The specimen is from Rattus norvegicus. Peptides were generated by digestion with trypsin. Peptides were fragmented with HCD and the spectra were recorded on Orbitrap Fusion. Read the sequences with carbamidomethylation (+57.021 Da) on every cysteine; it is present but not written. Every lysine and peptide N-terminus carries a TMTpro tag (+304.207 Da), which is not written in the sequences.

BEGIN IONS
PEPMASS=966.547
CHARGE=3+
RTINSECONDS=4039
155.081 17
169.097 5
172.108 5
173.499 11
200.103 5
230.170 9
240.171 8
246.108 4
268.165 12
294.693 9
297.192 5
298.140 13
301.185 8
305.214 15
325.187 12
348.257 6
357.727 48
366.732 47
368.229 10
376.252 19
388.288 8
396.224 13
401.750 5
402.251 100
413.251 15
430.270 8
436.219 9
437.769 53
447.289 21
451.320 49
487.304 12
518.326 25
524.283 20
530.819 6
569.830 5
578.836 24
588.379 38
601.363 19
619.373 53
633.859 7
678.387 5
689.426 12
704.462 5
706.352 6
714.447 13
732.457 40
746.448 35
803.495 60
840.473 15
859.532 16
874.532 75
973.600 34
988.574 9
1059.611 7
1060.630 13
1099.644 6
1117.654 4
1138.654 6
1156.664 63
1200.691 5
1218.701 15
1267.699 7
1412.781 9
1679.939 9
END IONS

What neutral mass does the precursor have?
2896.619 Da; that is (m/z − 1.00728) times 3.

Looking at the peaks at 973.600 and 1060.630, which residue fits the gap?
The gap equals 87.030 and corresponds to serine (S), which has a residue mass of 87.032.

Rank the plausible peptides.
AAATLAAVSGTPGLGAQPAELGTHK (confidence 99%)

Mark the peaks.
874.532 (b(7)), 1156.664 (y(8)), 803.495 (b(6)), 619.373 (b(4)), 451.320 (y(1)), 732.457 (b(5)), 588.379 (y(2)), 746.448 (y(4)), 973.600 (b(8)), 518.326 (b(3)), 578.836 (y(8)++), 447.289 (b(2)), 524.283 (internal-PGLGAQ), 376.252 (b(1)), 601.363 (b(4)-H2O), 155.081 (internal-PG), 859.532 (y(5)), 1218.701 (b(11)), 840.473 (y(14)++), 305.214 (cleaved tag), 1060.630 (b(9)), 714.447 (b(5)-H2O), 396.224 (internal-PGLGA), 298.140 (internal-PAE), 268.165 (internal-PGL), 325.187 (internal-PGLG), 689.426 (y(3)), 988.574 (y(6)), 1412.781 (y(11)), 1679.939 (y(14)), 294.693 (y(2)++), 430.270 (y(5)++), 633.859 (y(9)-H2O++), 1267.699 (y(9)-NH3), 1059.611 (y(7)), 1099.644 (b(10)-H2O), 1138.654 (y(8)-H2O), 348.257 (a(1)), 1200.691 (b(11)-H2O), 169.097 (internal-PA), 200.103 (internal-AQ), 172.108 (internal-AQ-CO), 704.462 (a(5)), 678.387 (y(10)++), 569.830 (y(8)-H2O++), 246.108 (internal-SGT), 1117.654 (b(10))

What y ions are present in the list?
y1, y2, y3, y4, y5, y6, y7, y8, y10, y11 and y14.

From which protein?
Interferon regulatory factor 2 binding protein 2 (Irf2bp2, A0A8I5ZR43), residues 198 to 222.

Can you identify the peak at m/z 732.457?
You are looking at b(5) at m/z 732.457, which corresponds to the first 5 residues (AAATL), charge 1+.